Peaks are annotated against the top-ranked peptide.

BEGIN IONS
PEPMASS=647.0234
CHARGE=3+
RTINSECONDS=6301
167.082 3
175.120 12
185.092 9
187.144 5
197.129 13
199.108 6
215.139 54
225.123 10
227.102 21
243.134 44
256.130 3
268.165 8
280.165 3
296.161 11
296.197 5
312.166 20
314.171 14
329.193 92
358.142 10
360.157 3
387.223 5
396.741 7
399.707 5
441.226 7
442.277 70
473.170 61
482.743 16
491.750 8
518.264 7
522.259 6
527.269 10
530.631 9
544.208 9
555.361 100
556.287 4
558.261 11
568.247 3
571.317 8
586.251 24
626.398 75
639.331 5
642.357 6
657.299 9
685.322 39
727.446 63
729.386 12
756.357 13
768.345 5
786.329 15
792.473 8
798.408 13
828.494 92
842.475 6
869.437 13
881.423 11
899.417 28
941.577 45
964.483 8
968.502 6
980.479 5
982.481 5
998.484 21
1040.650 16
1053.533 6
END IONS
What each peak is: 175.120 is y1+ +R; 329.193 is y3+ +PG; 442.277 is y4+ +I; 555.361 is y5+ +L; 626.398 is y6+ +A; 727.446 is y7+ +T; 828.494 is y8+ +T; 941.577 is y9+ +I; 1040.650 is y10+ +V; 243.134 is b2+ +EL; 314.171 is b3+ +A; 786.329 is b7+; 899.417 is b8+ +I; 998.484 is b9+ +V; 312.166 is y3-NH3+; 225.123 is b2-H2O+; 296.161 is b3-H2O+; 522.259 is b5-H2O+; 980.479 is b9-H2O+; 215.139 is a2+; 199.108 is int(PE-CO); 227.102 is int(PE); 268.165 is int(IPG); 358.142 is int(PEM); 360.157 is int(MDI); 387.223 is int(ITTA); 473.170 is int(PEMD); 586.251 is int(PEMDI); 685.322 is int(PEMDIV)
Candidate: ELAPEMDIVITTALIPGR
Conf.: very strong
Not ruled out: none found
Elemental formula: C86H147N21O27S
Monoisotopic mass: 1938.0496 Da
Precursor mass error: -0.6 ppm
Share of listed intensity explained: 78%
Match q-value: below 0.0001
From protein: NAD(P) transhydrogenase subunit alpha (Pden_4048, A1B9C0)
Location: 249-266

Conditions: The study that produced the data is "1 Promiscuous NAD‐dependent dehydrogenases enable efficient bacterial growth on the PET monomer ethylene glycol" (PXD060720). The sample analysed here came from Paracoccus denitrificans SD1. The digestion used trypsin. The mass spectrometer used was Orbitrap Exploris 480, with HCD as the fragmentation method.